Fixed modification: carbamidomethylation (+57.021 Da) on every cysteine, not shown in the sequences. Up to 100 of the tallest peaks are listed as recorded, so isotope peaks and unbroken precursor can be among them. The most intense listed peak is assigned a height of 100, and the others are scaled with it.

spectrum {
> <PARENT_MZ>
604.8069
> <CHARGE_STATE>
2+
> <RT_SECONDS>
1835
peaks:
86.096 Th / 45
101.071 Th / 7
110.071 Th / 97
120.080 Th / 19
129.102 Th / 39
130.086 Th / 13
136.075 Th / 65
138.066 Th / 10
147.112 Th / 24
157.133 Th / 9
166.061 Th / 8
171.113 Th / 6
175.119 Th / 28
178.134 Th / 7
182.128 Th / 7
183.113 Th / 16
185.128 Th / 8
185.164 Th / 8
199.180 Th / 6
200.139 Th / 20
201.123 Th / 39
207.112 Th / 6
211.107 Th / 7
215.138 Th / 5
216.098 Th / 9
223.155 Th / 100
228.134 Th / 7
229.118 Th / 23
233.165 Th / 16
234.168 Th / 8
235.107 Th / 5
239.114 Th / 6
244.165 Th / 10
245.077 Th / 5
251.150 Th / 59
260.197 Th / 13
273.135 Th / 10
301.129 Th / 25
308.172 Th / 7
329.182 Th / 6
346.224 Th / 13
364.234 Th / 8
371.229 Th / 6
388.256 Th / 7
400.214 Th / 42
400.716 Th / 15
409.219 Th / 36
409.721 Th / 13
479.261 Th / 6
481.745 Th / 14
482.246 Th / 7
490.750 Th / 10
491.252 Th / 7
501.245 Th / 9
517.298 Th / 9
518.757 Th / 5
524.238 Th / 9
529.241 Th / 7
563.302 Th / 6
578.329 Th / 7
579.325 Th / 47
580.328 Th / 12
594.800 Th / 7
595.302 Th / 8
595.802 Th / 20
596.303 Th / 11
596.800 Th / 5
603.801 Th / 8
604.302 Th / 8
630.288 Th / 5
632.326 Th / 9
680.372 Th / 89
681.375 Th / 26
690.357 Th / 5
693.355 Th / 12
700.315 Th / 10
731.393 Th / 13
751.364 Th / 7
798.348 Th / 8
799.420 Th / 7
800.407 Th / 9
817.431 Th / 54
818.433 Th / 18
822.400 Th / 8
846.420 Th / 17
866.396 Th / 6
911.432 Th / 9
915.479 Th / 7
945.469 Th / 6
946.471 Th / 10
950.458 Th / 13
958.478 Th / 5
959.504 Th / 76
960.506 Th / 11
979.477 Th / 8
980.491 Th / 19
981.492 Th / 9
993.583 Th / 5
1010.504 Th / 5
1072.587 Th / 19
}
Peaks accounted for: imm(L/I) (86.096), imm(H) (110.071), imm(Y) (136.075), internal GI (171.113), y1 (175.119), a2 (201.123), internal YA-CO (207.112), b2-H2O (211.107), b2 (229.118), internal YA (235.107), internal HT (239.114), internal YH-CO (273.135), internal YH (301.129), y7-H2O^2 (400.214), y7-H2O^2+i (400.716), y3 (409.219), y8-H2O^2 (481.745), y8-H2O^2+i (482.246), y8^2 (490.750), y8^2+i (491.252), a4 (501.245), b4 (529.241), y5 (579.325), y5+i (580.328), parent-H2O^2 (595.802), parent-H2O^2+i (596.303), parent-H2O^2+2i (596.800), b5 (630.288), y6 (680.372), y6+i (681.375), y7-H2O (799.420), y7 (817.431), y7+i (818.433), y8 (980.491), y8+i (981.492)
Hits:
#1 DLYHTGIYAR (prob. 99%)
Modifications: none | Mass error: +0.6 ppm | Share of listed intensity explained: 50% | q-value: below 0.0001 | Taxon: Prevotella intermedia | Residues whose order the peaks leave open: D1-L2, G6-I7, Y8-A9
Probable second peptide in the scan: HIIDVDEQLK/2 at m/z 605.33, with y1 (147.112), b2 (251.150), y2 (260.197), b3 (364.234), y3 (388.256), b4 (479.261), y4 (517.298), b5 (578.329), y5 (632.326), b6 (693.355), y6 (731.393), b7 (822.400), y7 (846.420), b8 (950.458), y8 (959.504), y9 (1072.587)

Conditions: Source species: Prevotella intermedia ATCC 25611 = DSM 20706. Sample details: strain: ATCC 25611; medium: brain-heart infusion and tryptic soy broth with hemin, vitamin K and cysteine; time: 24 h growth. Protease used: trypsin. Acquisition instrument: Orbitrap Fusion Lumos.